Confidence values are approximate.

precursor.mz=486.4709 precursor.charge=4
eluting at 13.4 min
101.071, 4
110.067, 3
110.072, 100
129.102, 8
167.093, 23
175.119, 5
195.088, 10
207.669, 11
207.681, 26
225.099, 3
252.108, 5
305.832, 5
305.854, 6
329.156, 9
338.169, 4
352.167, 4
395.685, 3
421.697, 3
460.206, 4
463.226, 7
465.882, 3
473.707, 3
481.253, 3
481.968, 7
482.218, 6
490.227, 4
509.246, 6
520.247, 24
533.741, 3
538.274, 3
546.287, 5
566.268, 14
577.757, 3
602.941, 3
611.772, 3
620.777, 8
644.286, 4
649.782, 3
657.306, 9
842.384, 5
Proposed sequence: H[Carbamidomethyl]GSGLGHSSSHGQHGSGSGR
Estimated confidence: about even
Other possibilities: [Carbamidomethyl]-HGSGLGHSSSHGQHGSGSGR (about even)
Localization is not certain.
Peaks accounted for under the best match:
immonium Q	101.071
immonium H	110.072
a1	167.093
y1	175.119
internal GH	195.088
internal HS	225.099
b2	252.108
y7(2+)	329.156
b7(2+)	352.167
b8(2+)	395.685
y9(2+)	421.697
internal HGQH	460.206
y5	463.226
b10-H2O(2+)	473.707
a5	481.253
precursor-H2O(4+)	481.968
precursor-NH3(4+)	482.218
y10(2+)	490.227
b5	509.246
y6	520.247
y11(2+)	533.741
a6	538.274
b6	566.268
y13-H2O(2+)	611.772
y13(2+)	620.777
y7	657.306
y9	842.384

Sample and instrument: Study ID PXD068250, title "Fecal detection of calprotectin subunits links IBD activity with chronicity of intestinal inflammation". Sample source (organism): Homo sapiens. enzyme=trypsin. Fragmentation by HCD; spectra measured on Orbitrap Eclipse.